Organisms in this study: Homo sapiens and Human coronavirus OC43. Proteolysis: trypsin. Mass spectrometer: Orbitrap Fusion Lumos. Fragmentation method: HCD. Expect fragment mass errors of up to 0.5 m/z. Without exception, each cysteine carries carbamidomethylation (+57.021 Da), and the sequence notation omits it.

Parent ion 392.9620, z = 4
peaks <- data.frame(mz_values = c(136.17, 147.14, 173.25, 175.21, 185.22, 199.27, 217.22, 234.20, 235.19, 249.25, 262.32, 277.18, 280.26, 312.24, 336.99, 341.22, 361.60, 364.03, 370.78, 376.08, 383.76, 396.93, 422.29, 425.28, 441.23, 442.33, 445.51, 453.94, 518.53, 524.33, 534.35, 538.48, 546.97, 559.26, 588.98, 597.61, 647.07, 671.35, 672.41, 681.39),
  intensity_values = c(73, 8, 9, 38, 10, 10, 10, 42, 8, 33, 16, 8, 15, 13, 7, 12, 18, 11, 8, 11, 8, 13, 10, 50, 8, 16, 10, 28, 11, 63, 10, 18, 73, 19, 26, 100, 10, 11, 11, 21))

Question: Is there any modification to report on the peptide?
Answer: None to report.

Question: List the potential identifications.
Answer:
#1 YIVTGENGHRPAVR - 99%

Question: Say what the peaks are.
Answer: imm. Y at 136.17 | y3²⁺ at 173.25 | y1 at 175.21 | a2 at 249.25 | b2 at 277.18 | b3 at 376.08 | y7²⁺ at 396.93 | y4 at 442.33 | y8²⁺ at 453.94 | y9²⁺ at 518.53 | b5 at 534.35 | y10²⁺ at 546.97 | y11²⁺ at 597.61 | y12²⁺ at 647.07

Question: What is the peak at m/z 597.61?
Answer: The signal at m/z 597.61 is annotated y11²⁺: the last 11 residues (TGENGHRPAVR), charge 2+.

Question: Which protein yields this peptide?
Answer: WD repeat-containing protein 62 (WDR62, O43379, Homo sapiens), residues 125 to 138.

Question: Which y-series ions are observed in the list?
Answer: y1, y3, y4, y7, y8, y9, y10, y11 and y12.

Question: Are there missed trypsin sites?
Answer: No missed cleavages.